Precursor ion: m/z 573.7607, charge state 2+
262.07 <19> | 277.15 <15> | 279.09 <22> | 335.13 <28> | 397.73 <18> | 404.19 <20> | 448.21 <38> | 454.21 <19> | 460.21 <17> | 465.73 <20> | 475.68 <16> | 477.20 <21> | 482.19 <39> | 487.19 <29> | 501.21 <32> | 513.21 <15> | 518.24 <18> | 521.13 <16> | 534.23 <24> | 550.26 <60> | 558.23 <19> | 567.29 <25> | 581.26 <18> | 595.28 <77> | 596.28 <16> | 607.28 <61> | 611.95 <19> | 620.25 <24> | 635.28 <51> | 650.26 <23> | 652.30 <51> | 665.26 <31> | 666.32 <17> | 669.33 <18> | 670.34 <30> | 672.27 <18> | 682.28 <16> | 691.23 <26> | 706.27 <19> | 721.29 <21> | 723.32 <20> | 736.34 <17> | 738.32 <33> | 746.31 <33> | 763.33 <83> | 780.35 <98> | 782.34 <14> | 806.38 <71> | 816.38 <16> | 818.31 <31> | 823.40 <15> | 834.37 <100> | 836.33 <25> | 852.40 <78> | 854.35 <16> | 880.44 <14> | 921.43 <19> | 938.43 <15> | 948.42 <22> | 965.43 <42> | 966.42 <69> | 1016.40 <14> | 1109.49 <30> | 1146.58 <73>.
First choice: IYGNFGQANY (almost certain)
Modifications: none; Chemical formula: C53H71N13O16; Calculated mass: 1145.5142 Da; Share of listed intensity explained: 39%; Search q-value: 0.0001; Protein: Peroxisomal multifunctional enzyme type 2 (HSD17B4, P51659); Residues: 155-164; Protein's organism: Homo sapiens; Residues whose order the peaks leave open: I1-Y2, G3-N4, A8-N9
Peak identities:
262.07 <19> ? | 277.15 <15> b2 | 279.09 <22> y2-NH3 | 335.13 <28> YGN internal | 397.73 <18> ? | 404.19 <20> FGQA internal | 448.21 <38> b4 | 454.21 <19> ? | 460.21 <17> ? | 465.73 <20> ? | 475.68 <16> ? | 477.20 <21> y4-H2O | 482.19 <39> YGNF internal | 487.19 <29> ? | 501.21 <32> ? | 513.21 <15> ? | 518.24 <18> ? | 521.13 <16> ? | 534.23 <24> ? | 550.26 <60> ? | 558.23 <19> ? | 567.29 <25> a5 | 581.26 <18> ? | 595.28 <77> b5 | 596.28 <16> b5 iso1 | 607.28 <61> ? | 611.95 <19> ? | 620.25 <24> ? | 635.28 <51> b6-NH3 | 650.26 <23> ? | 652.30 <51> b6 | 665.26 <31> ? | 666.32 <17> ? | 669.33 <18> ? | 670.34 <30> ? | 672.27 <18> ? | 682.28 <16> y6-NH3 | 691.23 <26> ? | 706.27 <19> ? | 721.29 <21> ? | 723.32 <20> ? | 736.34 <17> ? | 738.32 <33> ? | 746.31 <33> ? | 763.33 <83> b7-NH3 | 780.35 <98> b7 | 782.34 <14> ? | 806.38 <71> ? | 816.38 <16> ? | 818.31 <31> ? | 823.40 <15> ? | 834.37 <100> b8-NH3 | 836.33 <25> ? | 852.40 <78> ? | 854.35 <16> ? | 880.44 <14> ? | 921.43 <19> ? | 938.43 <15> ? | 948.42 <22> b9-NH3 | 965.43 <42> b9 | 966.42 <69> ? | 1016.40 <14> y9-NH3 | 1109.49 <30> ? | 1146.58 <73> ?.

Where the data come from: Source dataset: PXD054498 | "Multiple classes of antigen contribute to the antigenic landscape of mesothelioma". Sample source (organism): Homo sapiens. Conditions of this sample: material: pleural effusion cells; clinical group: epithelioid malignant pleural mesothelioma; extract: HLA class I peptides (W6/32 immunoprecipitation). Protease digestion: not performed. Spectrometer: Bruker Daltonics timsTOF series.